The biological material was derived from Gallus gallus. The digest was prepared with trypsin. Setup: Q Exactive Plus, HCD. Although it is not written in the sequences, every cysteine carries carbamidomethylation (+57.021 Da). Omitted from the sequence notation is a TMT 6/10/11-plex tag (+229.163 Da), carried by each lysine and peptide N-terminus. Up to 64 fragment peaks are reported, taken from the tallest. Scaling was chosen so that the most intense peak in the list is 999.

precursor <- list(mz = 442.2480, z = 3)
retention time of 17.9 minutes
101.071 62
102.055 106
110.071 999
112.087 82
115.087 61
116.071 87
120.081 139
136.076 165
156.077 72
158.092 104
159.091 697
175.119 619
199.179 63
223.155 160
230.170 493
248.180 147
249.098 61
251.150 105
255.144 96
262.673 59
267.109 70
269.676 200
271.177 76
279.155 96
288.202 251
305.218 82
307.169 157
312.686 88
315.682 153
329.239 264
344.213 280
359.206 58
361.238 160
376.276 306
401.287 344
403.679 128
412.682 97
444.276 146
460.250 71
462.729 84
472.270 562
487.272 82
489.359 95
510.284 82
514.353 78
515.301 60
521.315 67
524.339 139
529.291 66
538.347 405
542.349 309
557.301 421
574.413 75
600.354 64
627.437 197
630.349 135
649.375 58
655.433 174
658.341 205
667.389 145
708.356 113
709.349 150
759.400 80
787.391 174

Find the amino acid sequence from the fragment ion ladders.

Since the precursor at m/z 442.2480 has charge 3+, its neutral mass is 1323.722 Da.

y ladder, starting at 19.018 for water plus a proton, read from the C-terminus:
y1 175.119: +156.101 = R
y2 288.202: +113.083 = L/I
y3 401.287: +113.085 = L/I
y4 538.347: +137.060 = H
y5 667.389: +129.042 = E
From the last y ion to the intact peptide (MH+): 657.34 = a gap, not read here

Stepping through the b ions from the N-terminus, beginning from a proton (1.007):
b1 344.213: +343.206 = N with the terminal +229.16
b2 472.270: +128.057 = Q
b4 787.391: +315.121 = tentatively E + W, order unknown

b 472.270 plus y 667.389 differs from the neutral mass plus two protons by 186.08 = W

The matched peptide is NQWEHIIR, calculated mass 1323.725 Da. These steps cannot tell L from I.

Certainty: high
Annotated peaks:
101.071: imm. Q
102.055: imm. E
110.071: imm. H
112.087: imm. R-NH3
158.092: y1-NH3
159.091: imm. W
175.119: y1
223.155: internal-HI-CO
230.170: cleaved tag
249.098: internal-EH-H2O
251.150: internal-HI
267.109: internal-EH
269.676: y4 2+
271.177: y2-NH3
288.202: y2
344.213: b1
401.287: y3
444.276: a2
462.729: b5 2+
472.270: b2
521.315: y4-NH3
538.347: y4
630.349: a3
649.375: y5-H2O
667.389: y5
759.400: a4
787.391: b4